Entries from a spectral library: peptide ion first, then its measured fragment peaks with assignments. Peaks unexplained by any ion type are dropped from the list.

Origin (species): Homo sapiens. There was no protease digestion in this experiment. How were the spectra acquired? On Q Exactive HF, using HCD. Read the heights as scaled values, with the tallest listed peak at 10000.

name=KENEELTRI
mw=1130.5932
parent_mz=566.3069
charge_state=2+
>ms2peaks
1. 84.082 10000 imm K-NH3
2. 86.097 1986 imm L/I
3. 874.467 1747 y(7)
4. 1003.509 1586 y(8)
5. 557.793 1438 precursor-NH3++
6. 240.135 1185 b(2)-H2O
7. 84.045 1061 imm E-H2O
8. 132.103 705 y(1)
9. 631.380 673 y(5)
10. 101.108 653 a(1)
11. 500.756 493 b(8)++
12. 760.424 483 y(6)
13. 502.338 435 y(4)
14. 102.056 430 imm E
15. 389.252 424 y(3)
16. 87.056 337 imm N
17. 112.088 335 imm R-NH3
18. 258.145 283 b(2)
19. 241.119 220 b(2)-NH3
20. 985.499 210 y(8)-H2O
21. 355.163 206 b(3)-NH3
Conf.: 99%